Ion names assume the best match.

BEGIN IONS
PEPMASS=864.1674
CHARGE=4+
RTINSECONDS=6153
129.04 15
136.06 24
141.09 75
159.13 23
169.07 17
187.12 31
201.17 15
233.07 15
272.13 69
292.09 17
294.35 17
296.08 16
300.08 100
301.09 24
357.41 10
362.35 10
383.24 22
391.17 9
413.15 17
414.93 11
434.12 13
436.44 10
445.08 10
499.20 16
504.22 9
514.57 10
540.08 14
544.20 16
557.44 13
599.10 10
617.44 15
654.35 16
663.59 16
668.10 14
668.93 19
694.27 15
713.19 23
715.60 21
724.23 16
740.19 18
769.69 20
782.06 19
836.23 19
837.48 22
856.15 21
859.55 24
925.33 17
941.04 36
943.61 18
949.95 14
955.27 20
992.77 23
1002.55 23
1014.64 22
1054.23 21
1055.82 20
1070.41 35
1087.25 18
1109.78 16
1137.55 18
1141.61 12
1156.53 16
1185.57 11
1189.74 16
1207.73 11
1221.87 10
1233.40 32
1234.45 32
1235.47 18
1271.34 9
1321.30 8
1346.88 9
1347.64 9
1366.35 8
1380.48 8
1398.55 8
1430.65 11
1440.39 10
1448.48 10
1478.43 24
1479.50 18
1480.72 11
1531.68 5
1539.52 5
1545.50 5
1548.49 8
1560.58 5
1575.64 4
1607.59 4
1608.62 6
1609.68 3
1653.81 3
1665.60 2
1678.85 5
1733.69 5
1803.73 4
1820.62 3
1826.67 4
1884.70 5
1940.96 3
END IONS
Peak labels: y3 +HVK = 383.24, y6 +SQD = 713.19, y8 +DI = 941.04, y9 +E = 1070.41, y10 +Y = 1233.40, y12 +NM = 1478.43, y13 +E = 1607.59, y25(3+) = 1014.64, b2 +LW = 300.08, b3 +L = 413.15, y1-H2O = 129.04, b5-H2O = 599.10, a2 = 272.13, y10(2+) or b5 = 617.44, parent-H2O(4+) = 859.55, immonium Y = 136.06, immonium W = 159.13, y12 M+1 = 1479.50
Best candidate: LWLFGYDEQRQPLTVENMYEDISQDHVK (prob. 0.90)
Formula: C155H229N39O49S | Monoisotopic mass: 3452.6347 Da | Precursor error: +1.7 ppm

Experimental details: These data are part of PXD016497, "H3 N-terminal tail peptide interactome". The sample derives from Xenopus laevis. The sample: material: egg extract; extract: biotinylated H3.3 N-terminal tail peptide pull-down, streptavidin beads. Protease for the digest: trypsin. Instrument = Orbitrap Fusion; fragmentation = HCD. Low-resolution MS/MS; allow 0.5 m/z on fragment masses.